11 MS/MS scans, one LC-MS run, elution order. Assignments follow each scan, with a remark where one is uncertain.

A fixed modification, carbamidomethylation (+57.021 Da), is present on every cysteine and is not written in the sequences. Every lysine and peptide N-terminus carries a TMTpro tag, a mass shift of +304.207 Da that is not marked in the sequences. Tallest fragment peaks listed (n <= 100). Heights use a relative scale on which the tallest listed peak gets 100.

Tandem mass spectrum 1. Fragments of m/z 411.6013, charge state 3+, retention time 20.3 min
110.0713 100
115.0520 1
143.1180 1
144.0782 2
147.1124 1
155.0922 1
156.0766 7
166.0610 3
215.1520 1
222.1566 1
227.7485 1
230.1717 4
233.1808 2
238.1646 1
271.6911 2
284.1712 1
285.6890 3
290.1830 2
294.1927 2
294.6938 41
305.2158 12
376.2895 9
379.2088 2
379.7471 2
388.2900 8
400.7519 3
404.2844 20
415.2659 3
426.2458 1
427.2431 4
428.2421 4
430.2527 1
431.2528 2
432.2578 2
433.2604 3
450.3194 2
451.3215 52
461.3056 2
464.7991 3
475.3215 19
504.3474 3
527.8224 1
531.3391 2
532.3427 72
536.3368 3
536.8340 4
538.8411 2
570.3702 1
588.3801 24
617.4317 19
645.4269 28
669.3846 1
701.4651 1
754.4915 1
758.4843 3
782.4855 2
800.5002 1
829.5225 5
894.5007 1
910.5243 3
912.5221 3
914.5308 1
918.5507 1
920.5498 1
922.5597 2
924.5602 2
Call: unknown

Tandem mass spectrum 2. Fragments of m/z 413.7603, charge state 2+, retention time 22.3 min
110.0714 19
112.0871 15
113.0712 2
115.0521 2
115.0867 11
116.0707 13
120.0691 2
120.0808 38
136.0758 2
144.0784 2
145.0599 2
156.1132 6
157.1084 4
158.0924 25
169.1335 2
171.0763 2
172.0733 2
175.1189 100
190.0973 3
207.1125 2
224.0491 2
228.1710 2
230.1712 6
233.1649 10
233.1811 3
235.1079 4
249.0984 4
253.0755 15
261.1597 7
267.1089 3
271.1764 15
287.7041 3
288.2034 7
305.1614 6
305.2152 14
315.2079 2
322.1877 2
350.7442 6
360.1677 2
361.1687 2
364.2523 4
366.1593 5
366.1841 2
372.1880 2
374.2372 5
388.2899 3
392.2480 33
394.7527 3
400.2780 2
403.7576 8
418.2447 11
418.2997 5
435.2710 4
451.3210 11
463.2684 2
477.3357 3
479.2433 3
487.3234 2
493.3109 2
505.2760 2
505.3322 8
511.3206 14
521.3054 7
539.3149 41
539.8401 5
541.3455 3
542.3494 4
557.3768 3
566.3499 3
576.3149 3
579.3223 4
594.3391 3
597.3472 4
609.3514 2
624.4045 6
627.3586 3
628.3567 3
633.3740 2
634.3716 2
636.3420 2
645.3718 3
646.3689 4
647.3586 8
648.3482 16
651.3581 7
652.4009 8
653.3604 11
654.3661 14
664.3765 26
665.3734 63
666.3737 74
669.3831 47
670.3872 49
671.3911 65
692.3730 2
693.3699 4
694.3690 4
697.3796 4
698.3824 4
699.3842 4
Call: not identified

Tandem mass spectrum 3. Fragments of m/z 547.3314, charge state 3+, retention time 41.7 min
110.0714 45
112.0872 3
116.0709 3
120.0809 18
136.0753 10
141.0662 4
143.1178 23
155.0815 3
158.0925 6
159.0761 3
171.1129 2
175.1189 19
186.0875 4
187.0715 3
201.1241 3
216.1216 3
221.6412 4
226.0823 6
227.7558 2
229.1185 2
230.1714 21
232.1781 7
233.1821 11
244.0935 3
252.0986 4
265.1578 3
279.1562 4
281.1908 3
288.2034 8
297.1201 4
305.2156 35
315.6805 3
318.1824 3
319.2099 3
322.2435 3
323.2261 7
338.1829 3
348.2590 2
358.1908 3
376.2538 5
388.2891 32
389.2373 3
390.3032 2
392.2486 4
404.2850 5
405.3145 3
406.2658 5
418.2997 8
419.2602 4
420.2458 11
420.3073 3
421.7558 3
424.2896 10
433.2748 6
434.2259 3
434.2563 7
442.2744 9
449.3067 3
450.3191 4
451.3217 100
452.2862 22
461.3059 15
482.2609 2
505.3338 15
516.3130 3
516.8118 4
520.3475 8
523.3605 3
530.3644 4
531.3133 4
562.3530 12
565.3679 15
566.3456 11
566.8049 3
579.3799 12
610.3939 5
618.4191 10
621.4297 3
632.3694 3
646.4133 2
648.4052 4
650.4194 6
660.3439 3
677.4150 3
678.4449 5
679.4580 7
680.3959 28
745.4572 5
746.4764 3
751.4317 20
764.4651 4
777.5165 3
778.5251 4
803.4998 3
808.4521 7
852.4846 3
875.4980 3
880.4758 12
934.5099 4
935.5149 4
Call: unidentified

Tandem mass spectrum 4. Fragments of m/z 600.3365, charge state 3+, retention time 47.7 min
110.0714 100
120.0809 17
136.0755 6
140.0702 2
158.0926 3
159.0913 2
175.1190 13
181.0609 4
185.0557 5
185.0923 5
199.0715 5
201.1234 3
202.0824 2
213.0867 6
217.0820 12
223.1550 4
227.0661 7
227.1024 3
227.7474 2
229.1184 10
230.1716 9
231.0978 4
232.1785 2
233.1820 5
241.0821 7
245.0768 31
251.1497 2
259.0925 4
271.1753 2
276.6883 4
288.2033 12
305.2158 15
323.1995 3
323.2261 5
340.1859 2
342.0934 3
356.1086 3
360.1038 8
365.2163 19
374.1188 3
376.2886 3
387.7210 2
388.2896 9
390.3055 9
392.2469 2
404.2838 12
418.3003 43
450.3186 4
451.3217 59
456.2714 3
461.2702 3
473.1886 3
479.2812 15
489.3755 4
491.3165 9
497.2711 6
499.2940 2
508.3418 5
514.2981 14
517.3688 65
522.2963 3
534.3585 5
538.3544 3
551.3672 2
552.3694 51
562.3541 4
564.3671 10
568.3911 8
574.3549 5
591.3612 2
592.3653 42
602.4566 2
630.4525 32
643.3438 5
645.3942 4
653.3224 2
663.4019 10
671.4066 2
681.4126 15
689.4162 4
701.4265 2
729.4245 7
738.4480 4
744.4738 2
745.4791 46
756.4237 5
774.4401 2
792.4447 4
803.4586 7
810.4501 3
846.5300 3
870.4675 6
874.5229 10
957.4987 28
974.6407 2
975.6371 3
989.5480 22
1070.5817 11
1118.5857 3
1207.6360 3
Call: SSIHISNLEPELR, near certain, 99%
Error: -1.8 ppm
Peak annotations: 175.12: y1; 288.20: y2; 514.30: y4; 643.34: y5; 756.42: y6; 870.47: y7; 957.50: y8; 1070.58: y9; 1207.64: y10; 392.25: b1; 479.28: b2; 592.37: b3; 729.42: b4; 365.22: b4^2; 522.30: b7^2; 158.09: y1-NH3; 271.18: y2-NH3; 497.27: y4-NH3; 461.27: b2-H2O; 574.35: b3-H2O; 456.27: b6-H2O^2; 564.37: a3; 701.43: a4; 340.19: int(LEP); 110.07: immonium H; 305.22: tag ion
Likely also present: LVLDEDEETK, charge 3, m/z 600.34; its peaks: 451.32: y1; 517.37: b2; 552.37: y2; 630.45: b3; 681.41: y3; 745.48: b4; 810.45: y4; 874.52: b5; 989.55: b6; 1118.59: b7

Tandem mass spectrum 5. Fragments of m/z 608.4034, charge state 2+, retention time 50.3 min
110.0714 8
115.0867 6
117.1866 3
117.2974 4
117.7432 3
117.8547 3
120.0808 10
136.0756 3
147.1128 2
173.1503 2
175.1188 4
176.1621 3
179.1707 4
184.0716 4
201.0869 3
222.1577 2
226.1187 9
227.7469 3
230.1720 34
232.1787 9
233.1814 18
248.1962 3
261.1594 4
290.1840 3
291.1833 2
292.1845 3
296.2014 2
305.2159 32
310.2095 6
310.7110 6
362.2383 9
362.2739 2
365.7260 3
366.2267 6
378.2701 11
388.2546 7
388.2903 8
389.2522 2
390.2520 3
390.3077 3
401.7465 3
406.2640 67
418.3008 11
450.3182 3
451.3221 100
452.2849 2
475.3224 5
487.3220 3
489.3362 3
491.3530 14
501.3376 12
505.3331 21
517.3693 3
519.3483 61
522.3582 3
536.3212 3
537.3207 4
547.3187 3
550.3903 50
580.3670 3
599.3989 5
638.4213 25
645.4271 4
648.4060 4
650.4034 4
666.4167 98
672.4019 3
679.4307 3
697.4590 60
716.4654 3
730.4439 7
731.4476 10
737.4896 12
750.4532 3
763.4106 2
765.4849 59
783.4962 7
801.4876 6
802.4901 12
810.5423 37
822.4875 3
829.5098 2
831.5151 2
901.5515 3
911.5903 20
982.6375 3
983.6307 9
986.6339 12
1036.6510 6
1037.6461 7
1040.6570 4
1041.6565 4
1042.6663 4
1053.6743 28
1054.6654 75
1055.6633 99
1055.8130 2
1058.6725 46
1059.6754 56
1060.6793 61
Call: unassigned

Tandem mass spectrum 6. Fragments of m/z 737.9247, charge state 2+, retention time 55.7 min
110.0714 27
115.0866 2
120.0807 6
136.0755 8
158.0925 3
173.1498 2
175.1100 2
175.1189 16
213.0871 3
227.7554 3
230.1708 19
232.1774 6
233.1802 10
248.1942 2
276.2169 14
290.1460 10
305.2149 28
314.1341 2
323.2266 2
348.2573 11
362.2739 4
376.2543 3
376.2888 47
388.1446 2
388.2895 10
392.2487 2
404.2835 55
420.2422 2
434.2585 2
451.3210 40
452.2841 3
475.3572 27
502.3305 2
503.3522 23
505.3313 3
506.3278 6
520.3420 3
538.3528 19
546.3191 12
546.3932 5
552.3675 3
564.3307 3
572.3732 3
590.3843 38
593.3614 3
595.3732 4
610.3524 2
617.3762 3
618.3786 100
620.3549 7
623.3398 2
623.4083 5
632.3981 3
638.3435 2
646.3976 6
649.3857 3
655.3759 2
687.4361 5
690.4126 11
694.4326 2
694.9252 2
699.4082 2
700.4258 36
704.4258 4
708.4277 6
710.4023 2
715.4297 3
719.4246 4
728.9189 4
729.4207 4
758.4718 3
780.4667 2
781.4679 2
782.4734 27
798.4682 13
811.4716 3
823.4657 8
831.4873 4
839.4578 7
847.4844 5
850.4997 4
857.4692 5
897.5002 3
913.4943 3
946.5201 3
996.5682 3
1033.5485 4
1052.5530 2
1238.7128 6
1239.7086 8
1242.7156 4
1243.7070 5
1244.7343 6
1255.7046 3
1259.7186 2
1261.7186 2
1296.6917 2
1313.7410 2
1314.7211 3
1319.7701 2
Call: not identified

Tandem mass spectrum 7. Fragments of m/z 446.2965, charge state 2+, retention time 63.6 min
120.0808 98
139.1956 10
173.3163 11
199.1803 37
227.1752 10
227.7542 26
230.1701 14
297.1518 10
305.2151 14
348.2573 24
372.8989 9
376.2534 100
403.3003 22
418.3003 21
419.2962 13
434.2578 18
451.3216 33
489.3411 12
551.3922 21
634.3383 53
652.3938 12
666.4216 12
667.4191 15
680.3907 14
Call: no reliable match

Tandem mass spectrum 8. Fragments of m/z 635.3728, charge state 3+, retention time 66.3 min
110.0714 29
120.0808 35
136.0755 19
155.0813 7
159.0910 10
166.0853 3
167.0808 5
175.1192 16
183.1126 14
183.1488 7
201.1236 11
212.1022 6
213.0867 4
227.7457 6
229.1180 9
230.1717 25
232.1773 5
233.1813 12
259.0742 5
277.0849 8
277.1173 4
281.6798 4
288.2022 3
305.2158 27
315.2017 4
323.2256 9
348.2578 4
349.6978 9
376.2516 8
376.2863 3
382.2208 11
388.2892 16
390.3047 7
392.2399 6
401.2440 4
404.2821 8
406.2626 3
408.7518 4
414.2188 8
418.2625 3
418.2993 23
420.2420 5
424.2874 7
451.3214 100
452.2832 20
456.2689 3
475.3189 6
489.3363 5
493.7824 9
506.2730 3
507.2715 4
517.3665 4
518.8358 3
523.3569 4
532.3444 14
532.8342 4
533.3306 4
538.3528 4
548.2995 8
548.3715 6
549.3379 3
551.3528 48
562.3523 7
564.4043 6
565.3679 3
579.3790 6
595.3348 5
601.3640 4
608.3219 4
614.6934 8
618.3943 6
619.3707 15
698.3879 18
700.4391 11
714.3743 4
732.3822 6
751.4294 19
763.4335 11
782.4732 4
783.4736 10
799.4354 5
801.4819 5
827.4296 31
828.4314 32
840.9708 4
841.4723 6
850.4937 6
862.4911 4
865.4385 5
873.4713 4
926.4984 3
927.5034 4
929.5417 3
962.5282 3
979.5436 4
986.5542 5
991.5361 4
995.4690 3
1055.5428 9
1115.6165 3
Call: unidentified

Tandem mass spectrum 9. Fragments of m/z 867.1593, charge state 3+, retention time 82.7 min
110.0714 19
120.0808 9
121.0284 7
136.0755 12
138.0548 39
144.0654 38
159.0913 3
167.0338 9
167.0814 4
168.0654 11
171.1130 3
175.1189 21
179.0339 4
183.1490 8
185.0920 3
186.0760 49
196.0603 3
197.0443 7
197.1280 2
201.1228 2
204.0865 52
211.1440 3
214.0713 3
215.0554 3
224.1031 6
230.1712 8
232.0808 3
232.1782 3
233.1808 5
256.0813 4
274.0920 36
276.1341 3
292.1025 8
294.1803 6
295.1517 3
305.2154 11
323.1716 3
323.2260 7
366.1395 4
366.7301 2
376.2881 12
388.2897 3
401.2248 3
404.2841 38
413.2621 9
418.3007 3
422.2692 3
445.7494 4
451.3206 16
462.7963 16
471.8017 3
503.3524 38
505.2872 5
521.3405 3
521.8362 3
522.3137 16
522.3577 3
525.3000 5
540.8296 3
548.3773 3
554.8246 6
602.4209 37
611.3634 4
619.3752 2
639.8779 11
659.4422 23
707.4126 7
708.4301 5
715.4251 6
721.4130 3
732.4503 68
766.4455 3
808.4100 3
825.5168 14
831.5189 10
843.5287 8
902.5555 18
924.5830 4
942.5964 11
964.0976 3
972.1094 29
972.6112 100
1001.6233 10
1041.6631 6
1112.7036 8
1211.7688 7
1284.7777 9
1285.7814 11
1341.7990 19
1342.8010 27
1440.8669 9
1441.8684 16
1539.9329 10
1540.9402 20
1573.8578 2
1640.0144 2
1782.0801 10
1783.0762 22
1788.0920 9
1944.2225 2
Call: none found

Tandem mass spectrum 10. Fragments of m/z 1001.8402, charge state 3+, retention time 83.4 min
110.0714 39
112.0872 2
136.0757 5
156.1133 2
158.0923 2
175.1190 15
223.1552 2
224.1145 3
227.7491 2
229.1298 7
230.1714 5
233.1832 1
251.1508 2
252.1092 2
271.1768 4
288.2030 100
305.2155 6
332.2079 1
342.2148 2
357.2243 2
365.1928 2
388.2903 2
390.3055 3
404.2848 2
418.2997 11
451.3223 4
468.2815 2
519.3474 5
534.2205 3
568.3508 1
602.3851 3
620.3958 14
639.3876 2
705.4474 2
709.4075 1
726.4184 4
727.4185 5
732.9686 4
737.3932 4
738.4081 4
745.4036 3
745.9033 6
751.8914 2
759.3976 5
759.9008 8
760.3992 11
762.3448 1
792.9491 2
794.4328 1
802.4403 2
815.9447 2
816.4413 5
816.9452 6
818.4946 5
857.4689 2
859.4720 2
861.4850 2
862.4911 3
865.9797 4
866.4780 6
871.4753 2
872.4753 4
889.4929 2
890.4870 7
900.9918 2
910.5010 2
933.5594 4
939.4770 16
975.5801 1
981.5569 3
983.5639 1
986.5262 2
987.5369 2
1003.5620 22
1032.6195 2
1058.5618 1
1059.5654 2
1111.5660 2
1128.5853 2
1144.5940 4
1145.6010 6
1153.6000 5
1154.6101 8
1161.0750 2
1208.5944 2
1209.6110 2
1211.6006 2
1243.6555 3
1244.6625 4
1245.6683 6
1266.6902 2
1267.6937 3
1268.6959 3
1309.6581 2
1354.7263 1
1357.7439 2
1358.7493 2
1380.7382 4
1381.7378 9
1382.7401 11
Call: unidentified

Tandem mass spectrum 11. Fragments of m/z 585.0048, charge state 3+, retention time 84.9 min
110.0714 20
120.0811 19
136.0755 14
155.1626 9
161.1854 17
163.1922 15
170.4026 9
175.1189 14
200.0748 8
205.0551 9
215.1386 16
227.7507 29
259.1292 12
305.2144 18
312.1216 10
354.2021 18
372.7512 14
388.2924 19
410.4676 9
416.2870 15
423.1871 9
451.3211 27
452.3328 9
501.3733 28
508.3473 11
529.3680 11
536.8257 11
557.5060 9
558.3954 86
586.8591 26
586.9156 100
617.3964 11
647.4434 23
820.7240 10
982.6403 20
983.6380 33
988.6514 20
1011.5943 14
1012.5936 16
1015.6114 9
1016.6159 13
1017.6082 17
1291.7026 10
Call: none found

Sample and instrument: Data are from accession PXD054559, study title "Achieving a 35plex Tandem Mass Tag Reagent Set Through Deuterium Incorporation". Sample: Homo sapiens. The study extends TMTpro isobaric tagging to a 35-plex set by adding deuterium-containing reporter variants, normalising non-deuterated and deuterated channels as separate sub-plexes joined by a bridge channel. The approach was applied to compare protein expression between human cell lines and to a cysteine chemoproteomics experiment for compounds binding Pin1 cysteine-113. Conditions of this sample: material: cells. Peptides were generated by digestion with trypsin. Fragmentation: HCD.